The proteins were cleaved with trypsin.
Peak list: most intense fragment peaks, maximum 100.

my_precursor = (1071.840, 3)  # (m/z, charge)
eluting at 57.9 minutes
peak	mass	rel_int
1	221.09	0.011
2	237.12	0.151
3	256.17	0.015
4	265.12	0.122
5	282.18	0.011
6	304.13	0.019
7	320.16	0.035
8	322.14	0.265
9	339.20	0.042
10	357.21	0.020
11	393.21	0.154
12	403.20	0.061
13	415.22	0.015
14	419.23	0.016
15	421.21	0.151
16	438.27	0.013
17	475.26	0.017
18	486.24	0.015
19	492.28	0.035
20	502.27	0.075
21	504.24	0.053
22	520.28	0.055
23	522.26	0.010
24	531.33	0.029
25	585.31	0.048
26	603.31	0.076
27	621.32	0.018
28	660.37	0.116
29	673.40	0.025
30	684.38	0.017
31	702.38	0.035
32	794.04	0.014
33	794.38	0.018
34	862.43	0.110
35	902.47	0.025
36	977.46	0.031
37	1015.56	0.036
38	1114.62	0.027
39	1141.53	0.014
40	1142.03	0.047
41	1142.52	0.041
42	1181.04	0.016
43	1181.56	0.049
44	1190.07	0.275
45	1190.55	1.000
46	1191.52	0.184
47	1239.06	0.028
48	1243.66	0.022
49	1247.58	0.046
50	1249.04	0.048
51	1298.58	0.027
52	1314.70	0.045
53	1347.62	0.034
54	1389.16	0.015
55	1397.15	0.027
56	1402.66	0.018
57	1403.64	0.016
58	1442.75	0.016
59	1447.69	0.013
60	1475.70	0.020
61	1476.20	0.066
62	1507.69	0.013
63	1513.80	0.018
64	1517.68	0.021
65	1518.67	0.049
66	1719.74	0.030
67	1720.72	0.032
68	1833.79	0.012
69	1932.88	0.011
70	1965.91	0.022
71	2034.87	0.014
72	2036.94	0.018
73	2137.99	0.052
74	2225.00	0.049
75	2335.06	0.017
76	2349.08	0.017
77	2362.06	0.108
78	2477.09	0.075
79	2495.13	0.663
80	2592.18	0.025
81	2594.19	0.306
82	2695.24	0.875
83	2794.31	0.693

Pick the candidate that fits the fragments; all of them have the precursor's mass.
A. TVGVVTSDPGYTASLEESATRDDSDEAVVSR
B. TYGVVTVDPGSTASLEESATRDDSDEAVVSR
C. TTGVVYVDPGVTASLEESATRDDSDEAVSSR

TYGVVTVDPGSTASLEESATRDDSDEAVVSR (B). In terms of matched b and y ions, the counts are 9 for A, 17 for B and 6 for C.

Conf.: confident
Matched peaks: 237.12 = a2, 265.12 = b2, 304.13 = b3-H2O, 320.16 = int(YGV), 322.14 = b3, 357.21 = int(GVVT), 393.21 = a4, 403.20 = b4-H2O, 415.22 = int(VTVD), 421.21 = b4, 492.28 = a5, 502.27 = b5-H2O, 520.28 = b5, 531.33 = y5, 603.31 = b6-H2O, 621.32 = b6, 660.37 = y6, 702.38 = b7-H2O, 862.43 = y8, 977.46 = y9, 1141.53 = y22(2+), 1181.04 = y23-H2O(2+), 1239.06 = y24-NH3(2+), 1347.62 = y26(2+), 1397.15 = y27(2+), 1402.66 = y13-H2O, 1403.64 = y13-NH3, 1507.69 = y14, 1965.91 = b20, 2036.94 = y19, 2137.99 = y20, 2225.00 = y21, 2335.06 = b23-NH3, 2362.06 = y23-NH3, 2477.09 = y24-NH3